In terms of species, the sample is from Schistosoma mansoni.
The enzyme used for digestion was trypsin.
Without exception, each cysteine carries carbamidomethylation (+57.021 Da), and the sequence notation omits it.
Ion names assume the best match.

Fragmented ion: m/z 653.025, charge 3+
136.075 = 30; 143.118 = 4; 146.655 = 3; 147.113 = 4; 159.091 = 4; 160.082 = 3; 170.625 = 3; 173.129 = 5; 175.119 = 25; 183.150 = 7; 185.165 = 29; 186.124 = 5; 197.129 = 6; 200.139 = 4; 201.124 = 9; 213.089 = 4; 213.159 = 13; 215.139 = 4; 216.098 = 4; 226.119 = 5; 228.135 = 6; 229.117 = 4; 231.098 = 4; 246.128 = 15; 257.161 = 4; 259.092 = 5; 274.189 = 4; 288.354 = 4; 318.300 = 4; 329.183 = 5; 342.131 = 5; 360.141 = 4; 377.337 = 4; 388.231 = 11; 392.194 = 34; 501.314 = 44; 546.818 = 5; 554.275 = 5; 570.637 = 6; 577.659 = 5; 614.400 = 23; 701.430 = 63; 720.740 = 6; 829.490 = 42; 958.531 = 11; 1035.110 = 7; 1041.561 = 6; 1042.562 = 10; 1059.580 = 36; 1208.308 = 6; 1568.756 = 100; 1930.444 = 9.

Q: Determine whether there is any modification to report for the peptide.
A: No modifications to list.

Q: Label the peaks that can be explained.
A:
| m/z | ion |
|---|---|
| 175.119 | y_1 +R |
| 274.189 | y_2 +V |
| 388.231 | y_3 +N |
| 501.314 | y_4 +L |
| 614.400 | y_5 +L |
| 701.430 | y_6 +S |
| 829.490 | y_7 +Q |
| 958.531 | y_8 +E |
| 1059.580 | y_9 +T |
| 213.159 | b_2 +IV |
| 257.161 | y_2-NH3 |
| 1041.561 | y_9-H2O |
| 1042.562 | y_9-NH3 |
| 185.165 | a_2 |
| 173.129 | int(VT-CO) |
| 197.129 | int(TI-H2O) |
| 200.139 | int(IN-CO) |
| 201.124 | int(VT) |
| 213.089 | int(ET-H2O) |
| 215.139 | int(TI) |
| 216.098 | int(QS) |
| 228.135 | int(IN) |
| 229.117 | int(VE) |
| 231.098 | int(ET) |
| 259.092 | int(EE) |
| 329.183 | int(TIN) |
| 342.131 | int(EET-H2O) |
| 360.141 | int(EET) |

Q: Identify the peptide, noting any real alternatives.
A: IVEETINVTEQSLLNVR
Reliability: 99%